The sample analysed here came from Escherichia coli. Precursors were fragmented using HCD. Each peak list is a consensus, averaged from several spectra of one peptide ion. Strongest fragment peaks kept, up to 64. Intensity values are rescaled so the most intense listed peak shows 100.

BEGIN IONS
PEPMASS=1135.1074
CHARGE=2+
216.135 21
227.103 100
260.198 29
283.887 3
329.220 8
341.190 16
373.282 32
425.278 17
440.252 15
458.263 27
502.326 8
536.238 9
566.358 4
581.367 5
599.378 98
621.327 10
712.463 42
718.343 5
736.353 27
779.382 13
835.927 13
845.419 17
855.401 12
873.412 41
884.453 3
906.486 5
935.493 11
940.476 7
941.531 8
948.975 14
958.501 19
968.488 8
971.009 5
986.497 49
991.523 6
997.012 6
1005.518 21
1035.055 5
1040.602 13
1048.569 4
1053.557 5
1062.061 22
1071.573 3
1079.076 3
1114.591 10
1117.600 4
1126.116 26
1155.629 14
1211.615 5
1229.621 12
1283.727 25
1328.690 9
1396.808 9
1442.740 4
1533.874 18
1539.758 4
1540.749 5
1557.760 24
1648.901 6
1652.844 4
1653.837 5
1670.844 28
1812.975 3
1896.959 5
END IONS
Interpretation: LSKEYDHIKDVNDLPELLK - 99%
Molecular formula: C102H165N25O33
Matched intensity: 91%
Protein match: Inorganic pyrophosphatase (ppa, P0A7A9)
Protein's organism: Escherichia coli
Residues the ladder does not order: L1-S2
Marked peaks:
internal SK 216.135
internal PE 227.103
y2 260.198
b3 329.220
y3 373.282
b4-H2O 440.252
b4 458.263
y4 502.326
internal KEYD 536.238
y5-H2O 581.367
y5 599.378
b5 621.327
y6 712.463
b6-H2O 718.343
b6 736.353
b13^2 779.382
b14^2 835.927
a7 845.419
b7-H2O 855.401
b7 873.412
b15^2 884.453
y15^2 906.486
y8 941.531
b16^2 948.975
a8 958.501
b8-H2O 968.488
y16^2 971.009
b8 986.497
b17-NH3^2 997.012
b17^2 1005.518
y17^2 1035.055
y9 1040.602
b18^2 1062.061
b9 1114.591
precursor-H2O^2 1126.116
y10 1155.629
b10-H2O 1211.615
b10 1229.621
y11 1283.727
b11 1328.690
y12 1396.808
b12 1442.740
y13 1533.874
b13-H2O 1539.758
b13-H2O isotope 1540.749
b13 1557.760
y14 1648.901
b14-H2O 1652.844
b14-H2O isotope 1653.837
b14 1670.844